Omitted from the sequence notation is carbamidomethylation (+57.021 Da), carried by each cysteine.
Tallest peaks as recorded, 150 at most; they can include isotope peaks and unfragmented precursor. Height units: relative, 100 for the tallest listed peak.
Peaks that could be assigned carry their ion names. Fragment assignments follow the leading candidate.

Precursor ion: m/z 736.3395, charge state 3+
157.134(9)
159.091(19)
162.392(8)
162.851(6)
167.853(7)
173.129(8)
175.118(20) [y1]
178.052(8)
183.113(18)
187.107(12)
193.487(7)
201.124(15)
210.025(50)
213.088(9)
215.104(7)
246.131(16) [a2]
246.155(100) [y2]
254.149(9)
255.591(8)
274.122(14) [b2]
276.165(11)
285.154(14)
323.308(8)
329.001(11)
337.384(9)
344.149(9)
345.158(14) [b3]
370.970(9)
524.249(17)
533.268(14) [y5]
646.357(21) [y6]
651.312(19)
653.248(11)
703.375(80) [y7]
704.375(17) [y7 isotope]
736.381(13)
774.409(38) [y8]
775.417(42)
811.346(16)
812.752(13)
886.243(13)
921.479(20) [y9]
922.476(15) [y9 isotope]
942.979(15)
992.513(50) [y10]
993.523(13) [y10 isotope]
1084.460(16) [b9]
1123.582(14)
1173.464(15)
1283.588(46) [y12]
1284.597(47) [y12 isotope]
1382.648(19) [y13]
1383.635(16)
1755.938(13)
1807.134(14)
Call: ICALDDHVCMAFAGLTADAR
Confidence in the match: almost certain, 99%
Modifications: only the fixed ones
Formula: C92H147N27O30S3
Precursor error: -0.1 ppm
Matched intensity: 53%
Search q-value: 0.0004
From protein: Proteasome subunit alpha type (PSA7, B5DGU5)
Residues: 64-83
Measured neutral mass: 2205.997 Da
Residues whose order the peaks leave open: I1-C2, L4-H7, T16-D18

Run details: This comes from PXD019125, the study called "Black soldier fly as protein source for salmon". Material from Salmo salar was analysed. Sample conditions: material: skin mucus; time: 7 weeks of feeding. Proteolytic enzyme: trypsin. Fragmentation was carried out by HCD, with Q Exactive as the instrument.